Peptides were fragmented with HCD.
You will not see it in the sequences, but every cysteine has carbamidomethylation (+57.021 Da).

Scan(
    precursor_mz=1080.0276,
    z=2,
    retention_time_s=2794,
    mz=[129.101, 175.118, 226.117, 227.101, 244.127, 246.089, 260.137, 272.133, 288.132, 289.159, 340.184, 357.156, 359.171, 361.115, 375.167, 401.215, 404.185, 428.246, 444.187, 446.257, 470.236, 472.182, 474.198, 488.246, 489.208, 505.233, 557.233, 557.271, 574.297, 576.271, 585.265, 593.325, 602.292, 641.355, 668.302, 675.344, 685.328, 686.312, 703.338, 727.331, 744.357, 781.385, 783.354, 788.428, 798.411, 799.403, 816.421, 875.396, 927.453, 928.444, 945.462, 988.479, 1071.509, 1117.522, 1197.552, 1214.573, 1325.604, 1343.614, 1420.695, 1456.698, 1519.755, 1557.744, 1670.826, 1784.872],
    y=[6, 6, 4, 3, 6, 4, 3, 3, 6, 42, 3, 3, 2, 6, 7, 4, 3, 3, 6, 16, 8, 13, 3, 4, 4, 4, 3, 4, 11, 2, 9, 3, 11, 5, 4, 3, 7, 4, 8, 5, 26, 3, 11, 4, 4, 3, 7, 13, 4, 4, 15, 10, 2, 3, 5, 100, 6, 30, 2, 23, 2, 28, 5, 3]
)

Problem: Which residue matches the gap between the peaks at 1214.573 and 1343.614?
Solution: Difference 129.041, in line with glutamate (E) (residue mass 129.043).

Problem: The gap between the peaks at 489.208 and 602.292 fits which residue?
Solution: Gap of 113.084 observed, consistent with residue mass 113.084 for leucine or isoleucine (L/I).

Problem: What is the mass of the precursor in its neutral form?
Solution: Mass (neutral) 2158.041 Da, computed as (m/z − 1.00728) × 2.

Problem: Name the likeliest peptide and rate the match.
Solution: KDMNLTLEPEIMPAATDNR [99%]

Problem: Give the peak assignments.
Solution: 175.118 [y1], 226.117 [b2-H2O], 227.101 [b2-NH3], 244.127 [b2], 246.089 [internal-MN], 272.133 [y2-NH3], 289.159 [y2], 340.184 [internal-LEP], 357.156 [b3-H2O], 359.171 [internal-MNL], 361.115 [internal-DMN], 375.167 [b3], 404.185 [y3], 472.182 [b4-NH3], 474.198 [internal-DMNL], 489.208 [b4], 505.233 [y4], 574.297 [a5], 576.271 [y5], 585.265 [b5-NH3], 602.292 [b5], 675.344 [a6], 685.328 [b6-H2O], 686.312 [b6-NH3], 703.338 [b6], 727.331 [y7-NH3], 744.357 [y7], 788.428 [a7], 798.411 [b7-H2O], 816.421 [b7], 875.396 [y8], 927.453 [b8-H2O], 928.444 [b8-NH3], 945.462 [b8], 988.479 [y9], 1071.509 [parent-NH3++], 1117.522 [y10], 1197.552 [y11-NH3], 1214.573 [y11], 1325.604 [y12-H2O], 1343.614 [y12], 1456.698 [y13], 1557.744 [y14], 1670.826 [y15], 1784.872 [y16]

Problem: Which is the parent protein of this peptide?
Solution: Aminoacylase-1 (ACY1, Q03154), residues 332 to 350.